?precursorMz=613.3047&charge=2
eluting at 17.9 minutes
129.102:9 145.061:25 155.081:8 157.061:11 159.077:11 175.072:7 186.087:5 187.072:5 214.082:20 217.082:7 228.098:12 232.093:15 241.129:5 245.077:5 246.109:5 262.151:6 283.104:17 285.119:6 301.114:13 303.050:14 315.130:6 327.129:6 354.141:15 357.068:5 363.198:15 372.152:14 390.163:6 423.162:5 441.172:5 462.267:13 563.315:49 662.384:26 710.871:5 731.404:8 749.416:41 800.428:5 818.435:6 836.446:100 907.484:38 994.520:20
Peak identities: internal-SG 145.061 | b2-H2O+ 157.061 | internal-SA 159.077 | b2+ 175.072 | b3-H2O+ 214.082 | internal-SAS-H2O 228.098 | b3+ 232.093 | internal-SAS 246.109 | b4-H2O+ 301.114 | b5-H2O+ 372.152 | b5+ 390.163 | y6+ 662.384 | y7-H2O+ 731.404 | y7+ 749.416 | y8-H2O+ 818.435 | y8+ 836.446 | y9+ 907.484 | y10+ 994.520
Best hit: SSGSASSSVTVTR
Chance of being right: 0.70
Could also be: something unlisted [0.30]
Precursor neutral mass: 1224.595 Da

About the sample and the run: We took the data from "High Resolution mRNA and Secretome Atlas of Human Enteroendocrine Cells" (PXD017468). The sample originates from Homo sapiens. Conditions of this sample: material: organoid conditioned medium; treatment: forskolin; dose: 10 µM; time: 24 h secretion after 5 days differentiation; extract: 10 kDa filtrate, endogenous peptides. The peptides come from proteins digested with trypsin. Mass spectrometer: Q Exactive HF. Fragmentation method: HCD.